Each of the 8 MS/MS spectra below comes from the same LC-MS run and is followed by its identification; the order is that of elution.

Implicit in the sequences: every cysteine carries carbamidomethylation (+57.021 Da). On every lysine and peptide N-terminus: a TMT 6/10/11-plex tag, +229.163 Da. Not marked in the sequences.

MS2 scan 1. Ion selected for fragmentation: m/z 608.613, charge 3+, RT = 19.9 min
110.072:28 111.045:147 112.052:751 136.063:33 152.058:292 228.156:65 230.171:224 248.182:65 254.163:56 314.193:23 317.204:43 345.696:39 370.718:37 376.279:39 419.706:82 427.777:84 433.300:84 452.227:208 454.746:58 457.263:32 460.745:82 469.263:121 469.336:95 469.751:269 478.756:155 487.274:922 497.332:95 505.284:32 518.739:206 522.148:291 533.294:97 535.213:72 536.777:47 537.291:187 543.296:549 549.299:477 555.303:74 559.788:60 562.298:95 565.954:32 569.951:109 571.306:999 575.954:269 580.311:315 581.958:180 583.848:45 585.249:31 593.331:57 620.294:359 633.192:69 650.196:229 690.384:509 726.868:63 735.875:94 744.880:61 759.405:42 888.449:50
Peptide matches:
1) SST[Phospho]PRES[Phospho]PCGK (confidence 0.95)
Calculated monoisotopic mass: 1822.8092 Da
Fragment annotation:
110.072 28 ?
111.045 147 ?
112.052 751 ?
136.063 33 ?
152.058 292 ?
228.156 65 ?
230.171 224 tag ion
248.182 65 ?
254.163 56 ?
314.193 23 ?
317.204 43 b1
345.696 39 y4²⁺
370.718 37 b5-H3PO4²⁺
376.279 39 y1
419.706 82 b5²⁺
427.777 84 ?
433.300 84 y2
452.227 208 ?
454.746 58 ?
457.263 32 ?
460.745 82 ?
469.263 121 ?
469.336 95 ?
469.751 269 ?
478.756 155 ?
487.274 922 b3-H3PO4
497.332 95 ?
505.284 32 ?
518.739 206 b7-H3PO4²⁺
522.148 291 ?
533.294 97 ?
535.213 72 ?
536.777 47 ?
537.291 187 ?
543.296 549 ?
549.299 477 ?
555.303 74 ?
559.788 60 ?
562.298 95 ?
565.954 32 ?
569.951 109 ?
571.306 999 y8-H3PO4²⁺
575.954 269 parent-H3PO4³⁺
580.311 315 ?
581.958 180 ?
583.848 45 ?
585.249 31 b3
593.331 57 y3
620.294 359 y8²⁺
633.192 69 ?
650.196 229 ?
690.384 509 y4
726.868 63 ?
735.875 94 ?
744.880 61 ?
759.405 42 y5-H3PO4
888.449 50 y6-H3PO4

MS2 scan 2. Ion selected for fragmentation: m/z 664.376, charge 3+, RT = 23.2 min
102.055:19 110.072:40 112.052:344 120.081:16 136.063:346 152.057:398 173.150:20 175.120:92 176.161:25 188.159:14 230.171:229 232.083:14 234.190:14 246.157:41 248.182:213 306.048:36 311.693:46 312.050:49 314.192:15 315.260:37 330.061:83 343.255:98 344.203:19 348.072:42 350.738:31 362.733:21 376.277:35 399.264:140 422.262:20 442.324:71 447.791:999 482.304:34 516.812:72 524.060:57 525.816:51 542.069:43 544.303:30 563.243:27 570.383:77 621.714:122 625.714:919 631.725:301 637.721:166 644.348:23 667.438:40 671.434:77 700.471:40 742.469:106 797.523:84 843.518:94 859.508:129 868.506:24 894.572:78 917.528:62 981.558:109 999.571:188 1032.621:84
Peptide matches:
1) LVGATATSS[Phospho]PPPKAR (confidence 0.98)
Calculated monoisotopic mass: 1990.1018 Da
Fragment annotation:
102.055 19 ?
110.072 40 ?
112.052 344 ?
120.081 16 ?
136.063 346 ?
152.057 398 ?
173.150 20 ?
175.120 92 y1
176.161 25 ?
188.159 14 ?
230.171 229 tag ion
232.083 14 ?
234.190 14 ?
246.157 41 y2
248.182 213 ?
306.048 36 ?
311.693 46 ?
312.050 49 ?
314.192 15 ?
315.260 37 a1
330.061 83 ?
343.255 98 b1
344.203 19 ?
348.072 42 ?
350.738 31 y4²⁺
362.733 21 ?
376.277 35 ?
399.264 140 y5²⁺
422.262 20 ?
442.324 71 b2
447.791 999 y6²⁺
482.304 34 y7-H3PO4²⁺
516.812 72 ?
524.060 57 ?
525.816 51 y8-H3PO4²⁺
542.069 43 ?
544.303 30 ?
563.243 27 ?
570.383 77 b4
621.714 122 ?
625.714 919 ?
631.725 301 ?
637.721 166 ?
644.348 23 ?
667.438 40 ?
671.434 77 b5
700.471 40 y4
742.469 106 b6
797.523 84 y5
843.518 94 b7
859.508 129 ?
868.506 24 ?
894.572 78 y6
917.528 62 ?
981.558 109 ?
999.571 188 b9-H3PO4
1032.621 84 ?

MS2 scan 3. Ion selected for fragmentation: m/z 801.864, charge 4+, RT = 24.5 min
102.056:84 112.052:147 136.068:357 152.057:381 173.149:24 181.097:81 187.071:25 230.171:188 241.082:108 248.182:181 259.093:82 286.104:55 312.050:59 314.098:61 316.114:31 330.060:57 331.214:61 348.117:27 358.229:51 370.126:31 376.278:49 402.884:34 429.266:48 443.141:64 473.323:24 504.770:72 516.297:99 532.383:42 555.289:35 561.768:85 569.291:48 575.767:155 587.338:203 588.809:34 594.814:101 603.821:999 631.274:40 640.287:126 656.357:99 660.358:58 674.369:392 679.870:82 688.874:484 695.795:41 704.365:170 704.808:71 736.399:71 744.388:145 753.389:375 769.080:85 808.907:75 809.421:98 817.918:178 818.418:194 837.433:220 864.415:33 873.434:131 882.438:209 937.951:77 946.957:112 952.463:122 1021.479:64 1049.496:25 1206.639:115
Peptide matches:
1) QASASYDS[Phospho]EEEEEGLPM[Oxidation]SYDEKR (confidence 0.85)
2) QASASYDSEEEEEGLPM[Oxidation]S[Phospho]YDEKR (confidence 0.05)
Calculated monoisotopic mass: 3203.3895 Da
Fragment annotation for the leading candidate:
102.056 84 E immonium
112.052 147 ?
136.068 357 ?
152.057 381 ?
173.149 24 ?
181.097 81 ?
187.071 25 ?
230.171 188 tag ion
241.082 108 ?
248.182 181 ?
259.093 82 ?
286.104 55 ?
312.050 59 ?
314.098 61 ?
316.114 31 ?
330.060 57 ?
331.214 61 y3²⁺
348.117 27 ?
358.229 51 b1
370.126 31 ?
376.278 49 ?
402.884 34 ?
429.266 48 b2
443.141 64 ?
473.323 24 ?
504.770 72 y6-H2O²⁺
516.297 99 b3
532.383 42 y2
555.289 35 ?
561.768 85 ?
569.291 48 ?
575.767 155 ?
587.338 203 b4
588.809 34 ?
594.814 101 ?
603.821 999 ?
631.274 40 ?
640.287 126 ?
656.357 99 b5-H2O
660.358 58 ?
674.369 392 b5
679.870 82 ?
688.874 484 ?
695.795 41 ?
704.365 170 ?
704.808 71 ?
736.399 71 ?
744.388 145 ?
753.389 375 ?
769.080 85 ?
808.907 75 ?
809.421 98 ?
817.918 178 ?
818.418 194 ?
837.433 220 b6
864.415 33 ?
873.434 131 ?
882.438 209 ?
937.951 77 ?
946.957 112 ?
952.463 122 b7
1021.479 64 b8-H3PO4
1049.496 25 ?
1206.639 115 y8-CH4SO

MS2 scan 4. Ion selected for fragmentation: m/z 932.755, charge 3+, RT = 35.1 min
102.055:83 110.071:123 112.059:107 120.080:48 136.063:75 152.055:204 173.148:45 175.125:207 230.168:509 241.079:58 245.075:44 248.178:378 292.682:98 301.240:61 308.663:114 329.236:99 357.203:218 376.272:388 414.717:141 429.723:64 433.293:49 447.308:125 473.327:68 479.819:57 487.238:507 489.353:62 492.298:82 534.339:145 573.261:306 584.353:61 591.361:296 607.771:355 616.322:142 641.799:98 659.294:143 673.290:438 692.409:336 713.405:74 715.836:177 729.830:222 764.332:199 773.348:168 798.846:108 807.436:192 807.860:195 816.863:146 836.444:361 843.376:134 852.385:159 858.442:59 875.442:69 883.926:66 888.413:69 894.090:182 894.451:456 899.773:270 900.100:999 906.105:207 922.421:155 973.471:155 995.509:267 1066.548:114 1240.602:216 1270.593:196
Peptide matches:
1) RDDIEDGDS[Phospho]MISSATSDTGSAK (confidence 0.99)
Calculated monoisotopic mass: 2795.2574 Da
Fragment annotation:
102.055 83 E immonium
110.071 123 ?
112.059 107 ?
120.080 48 ?
136.063 75 ?
152.055 204 ?
173.148 45 ?
175.125 207 ?
230.168 509 tag ion
241.079 58 ?
245.075 44 internal-ED
248.178 378 ?
292.682 98 ?
301.240 61 ?
308.663 114 b3²⁺
329.236 99 ?
357.203 218 ?
376.272 388 y1
414.717 141 ?
429.723 64 b5²⁺
433.293 49 ?
447.308 125 y2
473.327 68 ?
479.819 57 ?
487.238 507 b6²⁺
489.353 62 ?
492.298 82 ?
534.339 145 y3
573.261 306 b8²⁺
584.353 61 ?
591.361 296 y4
607.771 355 b9-H3PO4²⁺
616.322 142 b3
641.799 98 ?
659.294 143 ?
673.290 438 b10-H3PO4²⁺
692.409 336 y5
713.405 74 ?
715.836 177 ?
729.830 222 b11-H3PO4²⁺
764.332 199 ?
773.348 168 b12-H3PO4²⁺
798.846 108 ?
807.436 192 y6
807.860 195 ?
816.863 146 b13-H3PO4²⁺
836.444 361 ?
843.376 134 ?
852.385 159 b14-H3PO4²⁺
858.442 59 b5
875.442 69 ?
883.926 66 ?
888.413 69 ?
894.090 182 ?
894.451 456 ?
899.773 270 ?
900.100 999 parent-H3PO4³⁺
906.105 207 ?
922.421 155 ?
973.471 155 b6
995.509 267 y8
1066.548 114 y9
1240.602 216 y11
1270.593 196 ?

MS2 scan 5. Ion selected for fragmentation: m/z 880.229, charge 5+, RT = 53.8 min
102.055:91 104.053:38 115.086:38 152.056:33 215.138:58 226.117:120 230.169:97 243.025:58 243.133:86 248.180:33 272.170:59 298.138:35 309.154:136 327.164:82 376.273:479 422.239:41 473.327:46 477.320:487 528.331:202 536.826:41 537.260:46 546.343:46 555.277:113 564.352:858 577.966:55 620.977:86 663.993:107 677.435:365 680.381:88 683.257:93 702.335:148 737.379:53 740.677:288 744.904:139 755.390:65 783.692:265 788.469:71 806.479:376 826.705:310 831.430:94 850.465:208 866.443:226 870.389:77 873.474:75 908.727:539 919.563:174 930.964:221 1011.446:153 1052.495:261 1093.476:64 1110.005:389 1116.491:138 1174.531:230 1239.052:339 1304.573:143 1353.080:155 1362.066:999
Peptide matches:
1) RKEAEGTEEGGEEEDDEEMDPQTIDSLIELSTK (confidence 0.99)
Calculated monoisotopic mass: 4396.1208 Da
Fragment annotation:
102.055 91 E immonium
104.053 38 M immonium
115.086 38 ?
152.056 33 ?
215.138 58 internal-TI
226.117 120 internal-PQ
230.169 97 tag ion
243.025 58 ?
243.133 86 internal-IE
248.180 33 ?
272.170 59 ?
298.138 35 ?
309.154 136 internal-PQT-H2O
327.164 82 internal-PQT
376.273 479 y1
422.239 41 ?
473.327 46 ?
477.320 487 y2
528.331 202 ?
536.826 41 b5²⁺
537.260 46 ?
546.343 46 y3-H2O
555.277 113 internal-PQTID
564.352 858 y3
577.966 55 b12³⁺
620.977 86 b13³⁺
663.993 107 b14³⁺
677.435 365 y4
680.381 88 b8²⁺
683.257 93 ?
702.335 148 b15³⁺
737.379 53 ?
740.677 288 b16³⁺
744.904 139 b9²⁺
755.390 65 ?
783.692 265 b17³⁺
788.469 71 y5-H2O
806.479 376 y5
826.705 310 b18³⁺
831.430 94 ?
850.465 208 ?
866.443 226 b12²⁺
870.389 77 b19³⁺
873.474 75 ?
908.727 539 b20³⁺
919.563 174 y6
930.964 221 b13²⁺
1011.446 153 ?
1052.495 261 ?
1093.476 64 b25³⁺
1110.005 389 ?
1116.491 138 ?
1174.531 230 ?
1239.052 339 ?
1304.573 143 ?
1353.080 155 ?
1362.066 999 ?

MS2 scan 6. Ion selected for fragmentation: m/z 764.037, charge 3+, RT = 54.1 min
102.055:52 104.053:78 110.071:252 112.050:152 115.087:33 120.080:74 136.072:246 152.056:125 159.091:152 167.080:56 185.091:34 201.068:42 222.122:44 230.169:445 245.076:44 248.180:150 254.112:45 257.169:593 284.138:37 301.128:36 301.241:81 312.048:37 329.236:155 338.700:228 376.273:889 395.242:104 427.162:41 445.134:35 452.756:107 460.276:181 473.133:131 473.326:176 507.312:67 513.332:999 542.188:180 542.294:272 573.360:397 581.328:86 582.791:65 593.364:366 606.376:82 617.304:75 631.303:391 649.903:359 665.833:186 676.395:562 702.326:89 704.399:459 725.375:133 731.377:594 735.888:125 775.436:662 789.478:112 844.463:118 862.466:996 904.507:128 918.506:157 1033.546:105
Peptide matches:
1) VMLMASPS[Phospho]MEDLYHK (confidence 0.99)
Calculated monoisotopic mass: 2289.1014 Da
Fragment annotation:
102.055 52 E immonium
104.053 78 M immonium
110.071 252 H immonium
112.050 152 ?
115.087 33 ?
120.080 74 ?
136.072 246 ?
152.056 125 ?
159.091 152 ?
167.080 56 internal-SP-H2O
185.091 34 internal-SP
201.068 42 ?
222.122 44 ?
230.169 445 tag ion
245.076 44 internal-ED
248.180 150 ?
254.112 45 ?
257.169 593 y2²⁺
284.138 37 ?
301.128 36 internal-YH
301.241 81 a1
312.048 37 ?
329.236 155 b1
338.700 228 y3²⁺
376.273 889 y1
395.242 104 y4²⁺
427.162 41 ?
445.134 35 ?
452.756 107 y5²⁺
460.276 181 b2
473.133 131 ?
473.326 176 ?
507.312 67 ?
513.332 999 y2
542.188 180 ?
542.294 272 ?
573.360 397 b3
581.328 86 ?
582.791 65 y7²⁺
593.364 366 ?
606.376 82 ?
617.304 75 y8-H3PO4²⁺
631.303 391 ?
649.903 359 ?
665.833 186 y9-H3PO4²⁺
676.395 562 y3
702.326 89 ?
704.399 459 b4
725.375 133 ?
731.377 594 parent-H3PO4³⁺
735.888 125 ?
775.436 662 b5
789.478 112 y4
844.463 118 b6-H2O
862.466 996 b6
904.507 128 y5
918.506 157 ?
1033.546 105 y6

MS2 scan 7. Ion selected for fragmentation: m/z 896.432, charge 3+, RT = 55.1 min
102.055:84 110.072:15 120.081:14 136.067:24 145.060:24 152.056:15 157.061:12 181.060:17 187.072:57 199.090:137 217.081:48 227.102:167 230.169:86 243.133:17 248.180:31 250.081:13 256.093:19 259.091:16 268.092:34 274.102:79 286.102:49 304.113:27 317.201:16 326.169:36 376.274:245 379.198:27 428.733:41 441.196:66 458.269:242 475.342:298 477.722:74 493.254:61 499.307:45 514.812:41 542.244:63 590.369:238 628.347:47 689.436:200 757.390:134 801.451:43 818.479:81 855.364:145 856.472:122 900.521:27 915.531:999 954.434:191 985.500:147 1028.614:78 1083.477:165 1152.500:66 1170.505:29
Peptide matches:
1) SLS[Phospho]EEVESSESGELPEVDVK (confidence 0.95)
Calculated monoisotopic mass: 2686.2880 Da
Fragment annotation:
102.055 84 E immonium
110.072 15 ?
120.081 14 ?
136.067 24 ?
145.060 24 internal-SG
152.056 15 ?
157.061 12 ?
181.060 17 ?
187.072 57 internal-GE
199.090 137 ?
217.081 48 internal-ES
227.102 167 internal-PE
230.169 86 tag ion
243.133 17 internal-EL
248.180 31 ?
250.081 13 ?
256.093 19 internal-ESG-H2O
259.091 16 internal-EE
268.092 34 ?
274.102 79 internal-ESG
286.102 49 internal-ESS-H2O
304.113 27 internal-ESS
317.201 16 b1
326.169 36 internal-PEV
376.274 245 y1
379.198 27 ?
428.733 41 ?
441.196 66 internal-PEVD
458.269 242 y6²⁺
475.342 298 y2
477.722 74 ?
493.254 61 ?
499.307 45 b3-H3PO4
514.812 41 y7²⁺
542.244 63 ?
590.369 238 y3
628.347 47 b4-H3PO4
689.436 200 y4
757.390 134 b5-H3PO4
801.451 43 y5-NH3
818.479 81 y5
855.364 145 b5
856.472 122 ?
900.521 27 ?
915.531 999 y6
954.434 191 b6
985.500 147 b7-H3PO4
1028.614 78 y7
1083.477 165 b7
1152.500 66 b8-H2O
1170.505 29 b8

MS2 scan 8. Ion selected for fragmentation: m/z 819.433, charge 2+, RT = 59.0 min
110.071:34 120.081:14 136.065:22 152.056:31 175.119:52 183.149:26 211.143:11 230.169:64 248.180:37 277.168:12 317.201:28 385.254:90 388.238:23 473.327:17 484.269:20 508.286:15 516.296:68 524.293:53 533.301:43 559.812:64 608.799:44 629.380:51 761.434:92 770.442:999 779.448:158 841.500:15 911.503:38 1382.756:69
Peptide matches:
1) SAQIWSLAS[Phospho]PLR (confidence 0.85)
2) SAQIWS[Phospho]LASPLR (confidence 0.15)
Calculated monoisotopic mass: 1636.8541 Da
Fragment annotation for the leading candidate:
110.071 34 ?
120.081 14 ?
136.065 22 ?
152.056 31 ?
175.119 52 y1
183.149 26 internal-PL-CO
211.143 11 internal-PL
230.169 64 tag ion
248.180 37 ?
277.168 12 ?
317.201 28 b1
385.254 90 y3
388.238 23 b2
473.327 17 ?
484.269 20 ?
508.286 15 ?
516.296 68 b3
524.293 53 ?
533.301 43 ?
559.812 64 ?
608.799 44 ?
629.380 51 b4
761.434 92 ?
770.442 999 parent-H3PO4²⁺
779.448 158 ?
841.500 15 ?
911.503 38 y8-H3PO4
1382.756 69 ?

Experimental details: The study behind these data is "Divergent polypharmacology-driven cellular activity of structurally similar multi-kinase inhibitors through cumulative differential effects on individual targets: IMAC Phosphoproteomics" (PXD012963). The sample derives from Homo sapiens. The study compares two structurally related multi-kinase inhibitors, foretinib and cabozantinib, in lung cancer cells to explain their different anticancer activity. This dataset holds IMAC phosphoproteomics of H1155 cells treated with either drug or DMSO in duplicate, with all six samples combined in one TMT 6-plex pool and split into fractions. Sample details: strain: NCI-H1155; material: cells; health: lung cancer cell line; dose: 1 µM; time: 3 h; extract: IMAC phosphopeptide enrichment; tmt channels: DMSO vehicle, foretinib, cabozantinib (duplicates each). Peptides were generated by digestion with trypsin. MS instrument: Q Exactive.